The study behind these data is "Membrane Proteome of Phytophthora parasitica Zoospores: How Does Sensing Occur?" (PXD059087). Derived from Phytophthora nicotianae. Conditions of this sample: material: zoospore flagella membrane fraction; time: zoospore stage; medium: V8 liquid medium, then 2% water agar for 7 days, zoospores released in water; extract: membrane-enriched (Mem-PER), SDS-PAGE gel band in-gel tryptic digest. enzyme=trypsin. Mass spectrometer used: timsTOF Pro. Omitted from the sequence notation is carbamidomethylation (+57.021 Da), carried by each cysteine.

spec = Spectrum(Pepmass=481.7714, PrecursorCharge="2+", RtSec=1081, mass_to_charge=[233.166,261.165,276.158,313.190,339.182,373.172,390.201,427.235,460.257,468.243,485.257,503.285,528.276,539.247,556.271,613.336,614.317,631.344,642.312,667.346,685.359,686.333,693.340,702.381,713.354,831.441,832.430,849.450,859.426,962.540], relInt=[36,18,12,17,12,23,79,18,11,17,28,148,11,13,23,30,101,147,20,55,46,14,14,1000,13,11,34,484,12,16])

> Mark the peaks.
276.158 y2 +EK | 390.201 y3 +N | 503.285 y4 +L | 631.344 y5 +Q | 702.381 y6 +A | 849.450 y7 +F | 460.257 b4 | 373.172 y3-17 | 613.336 y5-18 | 614.317 y5-17 | 685.359 y6-17 | 831.441 y7-18 | 832.430 y7-17 | 233.166 a2 | 962.540 precursor | 313.190 internal-AQL | 427.235 internal-AQLN

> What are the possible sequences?
LFAQLNEK
Match confidence: 99%
Competing matches: -

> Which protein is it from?
Uncharacterized protein (L914_09889, W2IWL4), residues 119 to 126; number of other genes with the same peptide: 1.

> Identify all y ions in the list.
y2, y3, y4, y5, y6 and y7.

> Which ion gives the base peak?
mz=702.381; ion=y6; description=the last 6 residues (AQLNEK), charge 1+